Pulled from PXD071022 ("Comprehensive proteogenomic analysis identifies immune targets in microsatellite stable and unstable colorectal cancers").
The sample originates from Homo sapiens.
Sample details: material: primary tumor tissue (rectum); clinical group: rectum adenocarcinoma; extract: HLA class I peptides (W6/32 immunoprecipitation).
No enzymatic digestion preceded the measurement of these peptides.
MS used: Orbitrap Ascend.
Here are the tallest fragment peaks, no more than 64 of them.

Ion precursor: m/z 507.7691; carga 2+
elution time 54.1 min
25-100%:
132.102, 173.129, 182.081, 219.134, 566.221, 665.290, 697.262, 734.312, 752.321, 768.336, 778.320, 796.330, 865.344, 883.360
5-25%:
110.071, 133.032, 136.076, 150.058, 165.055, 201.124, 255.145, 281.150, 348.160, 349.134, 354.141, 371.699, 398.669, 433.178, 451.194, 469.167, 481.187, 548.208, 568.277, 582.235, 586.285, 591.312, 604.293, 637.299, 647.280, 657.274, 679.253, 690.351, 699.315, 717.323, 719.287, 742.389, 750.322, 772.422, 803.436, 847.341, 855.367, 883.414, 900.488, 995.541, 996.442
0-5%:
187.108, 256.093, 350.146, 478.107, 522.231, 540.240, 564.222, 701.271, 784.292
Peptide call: NPIKVDPTM (90%)
PTMs: none
Molecular formula: C44H75N11O14S
Precursor mass error: +2.0 ppm
Bond coverage: 5 of 8
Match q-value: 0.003
Protein: Protein mono-ADP-ribosyltransferase PARP14 (PARP14, Q460N5)
Protein positions: 401-409
Taxon: Homo sapiens
Order taken from the database: K4-D6, P7-T8
Fragment assignments: y(1) at 150.058, y(3) at 348.160, y(6) at 690.351, y(7) at 803.436, y(8) at 900.488
Probable co-eluting peptide: MPDHTDVSL [z=2] - y(1) at 132.102, y(2) at 219.134, b(4) at 481.187, b(5) at 582.235, b(6) at 697.262, b(7) at 796.330, b(8) at 883.360, y(8) at 883.414